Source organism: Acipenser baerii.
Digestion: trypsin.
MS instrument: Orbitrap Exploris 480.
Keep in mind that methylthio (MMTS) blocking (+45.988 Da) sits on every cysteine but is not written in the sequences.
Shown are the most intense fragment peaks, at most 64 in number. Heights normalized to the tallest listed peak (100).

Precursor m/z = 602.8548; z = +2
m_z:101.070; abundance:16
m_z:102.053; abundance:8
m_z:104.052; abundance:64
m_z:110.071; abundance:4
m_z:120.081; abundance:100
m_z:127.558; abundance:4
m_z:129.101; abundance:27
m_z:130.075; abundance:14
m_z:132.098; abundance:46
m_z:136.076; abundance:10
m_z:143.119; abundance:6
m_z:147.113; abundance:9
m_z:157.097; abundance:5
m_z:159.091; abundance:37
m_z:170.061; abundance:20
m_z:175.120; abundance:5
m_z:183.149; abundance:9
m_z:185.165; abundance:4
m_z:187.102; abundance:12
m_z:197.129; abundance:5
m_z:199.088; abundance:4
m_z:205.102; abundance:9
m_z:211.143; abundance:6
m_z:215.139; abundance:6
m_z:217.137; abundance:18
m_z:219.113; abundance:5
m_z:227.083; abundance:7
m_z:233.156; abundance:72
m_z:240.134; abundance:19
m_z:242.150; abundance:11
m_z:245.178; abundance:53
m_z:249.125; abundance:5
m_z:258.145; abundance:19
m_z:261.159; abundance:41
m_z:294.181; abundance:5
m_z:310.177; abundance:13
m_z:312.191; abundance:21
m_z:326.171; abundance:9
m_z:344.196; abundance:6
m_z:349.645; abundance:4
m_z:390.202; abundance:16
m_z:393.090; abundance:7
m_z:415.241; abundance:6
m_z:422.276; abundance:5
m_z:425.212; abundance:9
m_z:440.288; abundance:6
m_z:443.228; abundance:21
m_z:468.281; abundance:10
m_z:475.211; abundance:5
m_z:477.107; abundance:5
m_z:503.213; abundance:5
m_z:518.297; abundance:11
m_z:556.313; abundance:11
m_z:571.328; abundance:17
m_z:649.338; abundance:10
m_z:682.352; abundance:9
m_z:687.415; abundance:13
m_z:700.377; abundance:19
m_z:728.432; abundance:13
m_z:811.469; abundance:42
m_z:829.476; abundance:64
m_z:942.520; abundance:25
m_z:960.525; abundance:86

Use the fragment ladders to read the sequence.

The 2+ precursor ion, m/z 602.8548, has neutral mass 1203.695 Da.

b series from the N-terminal end, starting value H+ (1.007):
b2 261.159: +260.152 = a gap, perhaps F + L/I
b3 390.202: +129.043 = E
b4 518.297: +128.095 = K
b6 728.432: +210.135 = a gap, perhaps L/I + P
b7 829.476: +101.044 = T
b8 960.525: +131.049 = M
(MH+ - H2O) less the final b ion: 226.17 = tentatively L/I + L/I

That gives [260.152]EK[210.135]TM[226.17]; these steps do not settle the rest.

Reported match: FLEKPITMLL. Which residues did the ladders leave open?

260.152: FL, 260.152 by calculation
210.135: PI, 210.137 by calculation
226.17: LL, 226.168 by calculation
The whole peptide comes to 1203.694 Da, against 1203.695 measured.

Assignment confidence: 99%
Peak identities: 120.081 imm(F), 960.525 b8, 104.052 imm(M), 829.476 b7, 811.469 b7-H2O, 261.159 b2, 942.520 b8-H2O, 312.191 PIT internal, 443.228 PITM internal, 258.145 EK internal, 240.134 EK-H2O internal, 390.202 b3, 728.432 b6, 687.415 y6, 556.313 PITML internal, 518.297 b4, 468.281 LEKP internal, 183.149 PI-CO internal, 415.241 b7²⁺, 215.139 IT internal, 211.143 PI internal, 440.288 KPIT internal, 294.181 PIT-H2O internal, 197.129 IT-H2O internal